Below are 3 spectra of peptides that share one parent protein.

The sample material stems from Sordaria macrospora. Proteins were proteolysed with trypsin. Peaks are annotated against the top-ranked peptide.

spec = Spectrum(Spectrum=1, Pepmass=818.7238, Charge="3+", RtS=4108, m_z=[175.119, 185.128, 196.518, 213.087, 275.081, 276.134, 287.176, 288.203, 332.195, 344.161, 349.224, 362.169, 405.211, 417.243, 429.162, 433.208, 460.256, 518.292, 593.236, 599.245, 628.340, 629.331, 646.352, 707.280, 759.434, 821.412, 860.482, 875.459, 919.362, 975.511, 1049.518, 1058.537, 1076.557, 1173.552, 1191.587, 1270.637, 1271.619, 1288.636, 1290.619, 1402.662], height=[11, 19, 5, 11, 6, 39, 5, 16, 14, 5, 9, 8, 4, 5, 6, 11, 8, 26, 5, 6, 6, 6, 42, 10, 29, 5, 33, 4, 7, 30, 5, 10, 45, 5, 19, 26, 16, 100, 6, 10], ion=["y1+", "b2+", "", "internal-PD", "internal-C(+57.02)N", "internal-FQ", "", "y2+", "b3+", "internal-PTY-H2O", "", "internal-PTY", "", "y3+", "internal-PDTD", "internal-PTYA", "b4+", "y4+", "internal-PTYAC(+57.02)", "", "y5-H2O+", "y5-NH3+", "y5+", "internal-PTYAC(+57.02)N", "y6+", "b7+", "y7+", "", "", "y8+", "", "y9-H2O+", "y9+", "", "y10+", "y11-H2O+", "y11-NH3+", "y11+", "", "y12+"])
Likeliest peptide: ALFQPTYAC(+57.02)NPDTDTLQTELR (0.99)

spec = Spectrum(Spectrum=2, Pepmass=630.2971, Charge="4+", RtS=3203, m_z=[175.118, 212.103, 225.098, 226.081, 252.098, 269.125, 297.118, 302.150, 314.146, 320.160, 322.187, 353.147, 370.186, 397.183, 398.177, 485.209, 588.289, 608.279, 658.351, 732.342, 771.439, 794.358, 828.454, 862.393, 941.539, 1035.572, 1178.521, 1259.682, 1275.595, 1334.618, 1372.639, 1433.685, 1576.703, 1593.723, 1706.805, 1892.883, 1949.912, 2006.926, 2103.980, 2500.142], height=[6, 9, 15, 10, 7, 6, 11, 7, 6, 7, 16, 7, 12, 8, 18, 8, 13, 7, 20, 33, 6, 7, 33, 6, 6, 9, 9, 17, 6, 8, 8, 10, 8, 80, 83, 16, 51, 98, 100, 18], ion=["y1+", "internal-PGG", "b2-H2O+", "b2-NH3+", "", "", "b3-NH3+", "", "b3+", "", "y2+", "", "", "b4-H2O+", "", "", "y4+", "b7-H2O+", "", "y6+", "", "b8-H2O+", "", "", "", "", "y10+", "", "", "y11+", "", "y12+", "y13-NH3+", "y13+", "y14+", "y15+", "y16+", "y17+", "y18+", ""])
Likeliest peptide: QNATPGGWIC(+57.02)VRPSFDGSHEFR (0.99)

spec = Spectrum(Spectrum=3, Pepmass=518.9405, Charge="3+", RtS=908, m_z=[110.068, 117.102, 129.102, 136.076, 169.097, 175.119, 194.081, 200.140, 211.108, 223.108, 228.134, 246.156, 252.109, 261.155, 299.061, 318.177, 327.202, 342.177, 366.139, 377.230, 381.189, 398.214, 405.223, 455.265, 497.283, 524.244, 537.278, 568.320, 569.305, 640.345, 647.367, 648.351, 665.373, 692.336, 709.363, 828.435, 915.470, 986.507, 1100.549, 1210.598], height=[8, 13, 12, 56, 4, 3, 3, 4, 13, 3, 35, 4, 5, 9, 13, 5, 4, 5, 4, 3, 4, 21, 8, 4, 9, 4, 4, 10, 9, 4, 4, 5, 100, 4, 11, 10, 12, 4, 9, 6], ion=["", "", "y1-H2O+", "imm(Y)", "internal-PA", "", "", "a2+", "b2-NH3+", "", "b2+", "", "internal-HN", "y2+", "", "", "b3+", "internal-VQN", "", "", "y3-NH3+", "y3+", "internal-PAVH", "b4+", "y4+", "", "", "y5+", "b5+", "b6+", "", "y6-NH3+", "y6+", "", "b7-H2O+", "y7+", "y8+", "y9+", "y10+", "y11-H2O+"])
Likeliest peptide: VQVQNASYPAVHNK (0.99)

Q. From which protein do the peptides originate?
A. DUF7909 domain-containing protein (SMACR_04685, A0A8S8ZVD0).

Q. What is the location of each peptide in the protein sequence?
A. VQVQNASYPAVHNK (34-47), ALFQPTYACNPDTDTLQTELR (115-135), QNATPGGWICVRPSFDGSHEFR (140-161).

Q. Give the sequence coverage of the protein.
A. Coverage = 57/186 residues = 31%.